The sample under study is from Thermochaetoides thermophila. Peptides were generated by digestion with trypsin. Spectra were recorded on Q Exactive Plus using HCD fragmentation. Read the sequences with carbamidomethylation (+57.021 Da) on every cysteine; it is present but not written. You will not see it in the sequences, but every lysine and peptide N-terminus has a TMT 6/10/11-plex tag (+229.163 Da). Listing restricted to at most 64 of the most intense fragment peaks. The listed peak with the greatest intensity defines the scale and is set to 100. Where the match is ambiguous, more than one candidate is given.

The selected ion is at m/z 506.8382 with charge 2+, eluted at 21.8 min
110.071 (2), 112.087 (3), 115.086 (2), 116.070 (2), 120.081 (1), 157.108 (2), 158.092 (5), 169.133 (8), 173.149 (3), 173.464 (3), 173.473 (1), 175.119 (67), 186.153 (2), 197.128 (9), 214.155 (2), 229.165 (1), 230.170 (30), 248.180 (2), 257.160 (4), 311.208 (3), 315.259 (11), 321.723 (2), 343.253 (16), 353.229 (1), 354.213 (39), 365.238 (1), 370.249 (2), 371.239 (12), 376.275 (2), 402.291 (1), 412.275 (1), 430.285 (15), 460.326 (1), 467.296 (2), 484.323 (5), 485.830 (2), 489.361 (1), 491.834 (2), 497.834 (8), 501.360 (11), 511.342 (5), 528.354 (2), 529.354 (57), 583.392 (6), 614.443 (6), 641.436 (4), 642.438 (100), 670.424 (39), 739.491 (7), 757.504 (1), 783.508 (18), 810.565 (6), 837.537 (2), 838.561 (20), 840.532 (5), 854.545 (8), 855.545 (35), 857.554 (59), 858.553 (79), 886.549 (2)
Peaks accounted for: 112.09 = imm R-NH3, 157.11 = y(1)-H2O, 158.09 = y(1)-NH3, 169.13 = int(PV-CO), 175.12 = y(1), 197.13 = int(PV), 230.17 = whole tag, 257.16 = y(2)-NH3, 315.26 = a(1), 343.25 = b(1), 353.23 = y(3)-H2O, 354.21 = y(3)-NH3, 371.24 = y(3), 402.29 = a(2), 412.28 = b(2)-H2O, 430.29 = b(2), 467.30 = y(4)-NH3, 484.32 = y(4), 497.83 = p-H2O^2+, 501.36 = a(3), 511.34 = b(3)-H2O, 529.35 = b(3), 583.39 = y(5), 614.44 = a(4), 642.44 = b(4), 670.42 = y(6), 739.49 = b(5), 810.57 = a(6), 838.56 = b(6)
Peptide candidates:
* LSVIPVR, very strong
Theoretical neutral mass: 1011.6644 Da
Error: -2.5 ppm
Bonds covered: 6 of 6
Source protein: Small ribosomal subunit protein uS5 (CTHT_0047910, G0SAV4)
Residues: 142-148
Taxon: Chaetomium thermophilum
Neutral mass: 1011.662 Da
Order not fixed by the main ion series: none